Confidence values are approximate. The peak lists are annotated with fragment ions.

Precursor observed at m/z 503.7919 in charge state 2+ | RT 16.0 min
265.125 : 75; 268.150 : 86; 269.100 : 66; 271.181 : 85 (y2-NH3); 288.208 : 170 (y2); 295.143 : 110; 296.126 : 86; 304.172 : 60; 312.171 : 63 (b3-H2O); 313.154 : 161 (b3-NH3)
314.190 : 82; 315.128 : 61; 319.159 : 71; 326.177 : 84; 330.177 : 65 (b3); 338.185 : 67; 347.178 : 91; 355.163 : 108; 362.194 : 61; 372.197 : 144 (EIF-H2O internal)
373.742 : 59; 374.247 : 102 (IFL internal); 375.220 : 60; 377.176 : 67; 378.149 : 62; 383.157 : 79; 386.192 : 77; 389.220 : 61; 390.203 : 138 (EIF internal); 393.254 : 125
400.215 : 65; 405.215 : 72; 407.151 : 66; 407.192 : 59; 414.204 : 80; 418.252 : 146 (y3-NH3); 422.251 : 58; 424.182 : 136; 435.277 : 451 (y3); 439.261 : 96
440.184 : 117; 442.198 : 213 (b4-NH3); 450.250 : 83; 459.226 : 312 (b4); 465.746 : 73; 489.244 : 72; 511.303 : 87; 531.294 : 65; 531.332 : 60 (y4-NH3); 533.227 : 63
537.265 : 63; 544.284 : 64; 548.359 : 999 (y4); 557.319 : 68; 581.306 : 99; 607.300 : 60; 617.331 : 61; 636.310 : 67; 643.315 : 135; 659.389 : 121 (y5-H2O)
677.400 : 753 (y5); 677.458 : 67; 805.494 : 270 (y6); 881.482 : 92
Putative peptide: SNKEIFLR (99%)
Mods: none
Formula: C45H75N13O13
Monoisotopic mass: 1005.5607 Da
Error: +8.5 ppm
Backbone bonds with an ion: 5 of 7
Residues the ladder does not order: S1-N2, L7-R8

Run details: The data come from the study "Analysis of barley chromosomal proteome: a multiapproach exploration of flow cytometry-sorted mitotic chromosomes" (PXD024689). The sample material stems from Hordeum vulgare. Experimental condition: strain: Morex. The protein sample was treated with trypsin for digestion. Which instrument? maXis.